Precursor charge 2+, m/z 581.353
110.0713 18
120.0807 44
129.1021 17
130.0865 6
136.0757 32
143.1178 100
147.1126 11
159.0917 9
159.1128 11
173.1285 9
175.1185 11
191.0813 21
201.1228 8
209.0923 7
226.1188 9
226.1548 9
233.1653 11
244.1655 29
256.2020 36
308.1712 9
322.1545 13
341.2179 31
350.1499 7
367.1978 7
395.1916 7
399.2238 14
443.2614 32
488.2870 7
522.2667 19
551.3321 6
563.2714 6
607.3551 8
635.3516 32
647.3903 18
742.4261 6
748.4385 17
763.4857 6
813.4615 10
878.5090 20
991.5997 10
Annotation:
y1	147.11
y2	244.17
y5	551.33
y7	763.49
y8	878.51
y9	991.60
b3	399.22
y1-H2O	129.10
y1-NH3	130.09
y2-H2O	226.15
y6-NH3	647.39
a1	143.12
a2	256.20
int. LGH	308.17
Imm-H	110.07
Leading candidate: (+57.02)-ILDVLGHIPK - strong
Modifications: carbamidomethylation on the N-terminus
Share of listed intensity explained: 45%
Cleavages seen: 6 of 9
Precursor neutral mass: 1160.691 Da

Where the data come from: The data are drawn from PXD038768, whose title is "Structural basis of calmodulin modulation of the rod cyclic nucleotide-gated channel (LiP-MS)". The sample originates from Bos taurus. Rod outer segments in LiP buffer, calmodulin titration, 5 min proteinase K or water, boiled, deoxycholate, TCEP/iodoacetamide, trypsin/Lys-C, C18 cleanup; Easy-nLC 1200 C18 120 min gradient, Orbitrap Exploris 480, 41-window DIA; pooled DDA for library. Sample details: material: rod outer segment membranes. Proteins were subjected to digestion with trypsin. Fragmentation was carried out by HCD, with Orbitrap Exploris 480 as the instrument.